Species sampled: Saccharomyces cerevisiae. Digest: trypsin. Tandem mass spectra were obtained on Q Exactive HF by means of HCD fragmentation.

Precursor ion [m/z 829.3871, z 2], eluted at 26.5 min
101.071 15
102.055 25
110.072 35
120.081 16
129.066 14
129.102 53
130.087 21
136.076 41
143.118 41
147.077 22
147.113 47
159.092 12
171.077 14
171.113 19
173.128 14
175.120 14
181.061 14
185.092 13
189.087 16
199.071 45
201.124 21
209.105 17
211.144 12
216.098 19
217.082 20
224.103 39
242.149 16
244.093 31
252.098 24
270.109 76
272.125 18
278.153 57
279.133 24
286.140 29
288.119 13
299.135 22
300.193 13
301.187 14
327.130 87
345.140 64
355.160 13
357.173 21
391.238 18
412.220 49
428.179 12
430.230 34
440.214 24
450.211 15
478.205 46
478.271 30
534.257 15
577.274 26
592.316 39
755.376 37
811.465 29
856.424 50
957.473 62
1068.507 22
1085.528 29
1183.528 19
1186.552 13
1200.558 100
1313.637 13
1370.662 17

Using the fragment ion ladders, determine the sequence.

A neutral mass of 1656.760 Da follows from the precursor at m/z 829.3871 with charge 2+.

Here is the y series, read from the C-terminus and starting from water plus a proton (19.018):
y1 147.113: +128.095 = K
y2 278.153: +131.040 = M
y3 391.238: +113.085 = L/I
y4 478.271: +87.033 = S
y5 592.316: +114.045 = N
y6 755.376: +163.060 = Y
y7 856.424: +101.048 = T
y8 957.473: +101.049 = T
y9 1085.528: +128.055 = Q
y10 1200.558: +115.030 = D
y11 1313.637: +113.079 = L/I
y12 1370.662: +57.025 = G
From the last y ion to the intact peptide (MH+): 287.10 = unidentified residues

We read the b series from the N-terminus, starting from a proton (1.007):
b2 217.082: +216.075 = maybe D + T, or E + S; order not shown
b3 288.119: +71.037 = A
b4 345.140: +57.021 = G

What the steps support is <216.075>AGLDQTTYNSLMK; they leave the rest open. L is written for L/I.

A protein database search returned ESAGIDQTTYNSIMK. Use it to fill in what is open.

- ES: calculated 216.075, observed 216.075
The peptide's calculated mass is 1656.767 Da.

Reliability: 99%
Matched peaks: imm. Q at 101.071, a1 at 102.055, internal AG at 129.066, y1-H2O at 129.102, y1-NH3 at 130.087, imm. Y at 136.076, internal GI-CO at 143.118, y1 at 147.113, internal GI at 171.113, internal SI-CO at 173.128, a2 at 189.087, b2-H2O at 199.071, internal SI at 201.124, internal SAG at 216.098, b2 at 217.082, internal AGI at 242.149, internal DQ at 244.093, b3-H2O at 270.109, y2 at 278.153, internal GID at 286.140, b3 at 288.119, b4-H2O at 327.130, b4 at 345.140, y3 at 391.238, b5-H2O at 440.214, y4 at 478.271, y5 at 592.316, y6 at 755.376, y7 at 856.424, y8 at 957.473, y9-NH3 at 1068.507, y9 at 1085.528, y10-NH3 at 1183.528, y10 at 1200.558, y11 at 1313.637, y12 at 1370.662